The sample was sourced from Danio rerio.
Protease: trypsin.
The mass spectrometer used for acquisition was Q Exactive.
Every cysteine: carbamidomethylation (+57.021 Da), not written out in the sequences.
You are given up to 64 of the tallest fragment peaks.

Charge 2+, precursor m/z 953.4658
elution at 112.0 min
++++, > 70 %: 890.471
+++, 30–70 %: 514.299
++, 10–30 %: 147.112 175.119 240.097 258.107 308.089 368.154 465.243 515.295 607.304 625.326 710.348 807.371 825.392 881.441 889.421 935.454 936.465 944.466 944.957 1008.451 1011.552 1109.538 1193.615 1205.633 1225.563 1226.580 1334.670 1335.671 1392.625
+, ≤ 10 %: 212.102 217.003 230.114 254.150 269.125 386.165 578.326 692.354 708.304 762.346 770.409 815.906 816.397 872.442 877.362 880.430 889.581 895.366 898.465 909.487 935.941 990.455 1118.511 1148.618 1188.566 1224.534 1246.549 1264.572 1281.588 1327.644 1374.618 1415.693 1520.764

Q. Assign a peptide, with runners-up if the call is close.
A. EQQWEGHLQQQPNGVK (near certain, 99%)

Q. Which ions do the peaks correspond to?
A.
147.11 → y1 +K
514.30 → y5
770.41 → y7 +QQ
898.47 → y8 +Q
1011.55 → y9 +L
1148.62 → y10 +H
1205.63 → y11 +G
1334.67 → y12 +E
1520.76 → y13 +W
258.11 → b2 +EQ
386.17 → b3 +Q
895.37 → b7
1008.45 → b8 +L
1264.57 → b10 +QQ
1392.63 → b11 +Q
625.33 → y6-17
881.44 → y8-17
815.91 → y14-18(2+)
816.40 → y14-17(2+)
880.43 → y15-17(2+)
240.10 → b2-18
368.15 → b3-18
877.36 → b7-18
990.46 → b8-18
1118.51 → b9-18
1246.55 → b10-18
1374.62 → b11-18
230.11 → a2
944.47 → precursor-18(2+)
944.96 → precursor-17(2+)
212.10 → internal-PN
269.13 → internal-PNG
1335.67 → y12 isotope

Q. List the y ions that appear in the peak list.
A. y1, y5, y7, y8, y9, y10, y11, y12 and y13.

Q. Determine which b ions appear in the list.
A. b2, b3, b7, b8, b10 and b11.

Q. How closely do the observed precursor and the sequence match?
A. Computed m/z 953.4637, giving +2.2 ppm error.

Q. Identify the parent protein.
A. Titin isoform X1 (ttn.1, A0AC58GHJ4), residues 360 to 375.